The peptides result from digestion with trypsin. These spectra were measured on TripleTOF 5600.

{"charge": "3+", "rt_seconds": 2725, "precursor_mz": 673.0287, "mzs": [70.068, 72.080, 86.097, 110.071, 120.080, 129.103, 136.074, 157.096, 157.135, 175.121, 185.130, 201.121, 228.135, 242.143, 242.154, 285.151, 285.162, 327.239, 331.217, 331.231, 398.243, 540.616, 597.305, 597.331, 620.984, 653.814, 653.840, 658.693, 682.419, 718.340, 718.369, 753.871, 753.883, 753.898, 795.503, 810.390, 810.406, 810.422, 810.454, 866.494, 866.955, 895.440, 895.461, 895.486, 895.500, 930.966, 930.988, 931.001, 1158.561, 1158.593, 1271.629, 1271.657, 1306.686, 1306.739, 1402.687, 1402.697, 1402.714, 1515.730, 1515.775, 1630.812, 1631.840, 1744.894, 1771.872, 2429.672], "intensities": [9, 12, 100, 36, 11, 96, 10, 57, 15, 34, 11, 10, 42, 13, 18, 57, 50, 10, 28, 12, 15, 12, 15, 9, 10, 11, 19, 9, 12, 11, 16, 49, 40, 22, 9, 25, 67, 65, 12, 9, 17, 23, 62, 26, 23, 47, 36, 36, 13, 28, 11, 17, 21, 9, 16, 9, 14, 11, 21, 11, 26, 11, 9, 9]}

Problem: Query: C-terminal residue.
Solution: Arginine (R)

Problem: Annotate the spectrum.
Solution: [(72.080, "Imm-V"), (86.097, "Imm-L/I"), (110.071, "Imm-H"), (120.080, "Imm-F"), (129.103, "a1"), (136.074, "Imm-Y"), (157.096, "b1"), (157.135, "int. LA-CO"), (175.121, "y1"), (185.130, "int. LA"), (228.135, "b2"), (285.151, "b3"), (331.217, "y2"), (398.243, "b4"), (653.840, "y10++"), (718.369, "y11++"), (753.871, "y12++"), (810.422, "y13++"), (866.955, "y14++"), (895.461, "y15++"), (930.988, "y16++"), (1306.686, "y10")]

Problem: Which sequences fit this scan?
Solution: [+43.0058]-LAGLLAEHFTVVNYDRR
Est. probability: 85%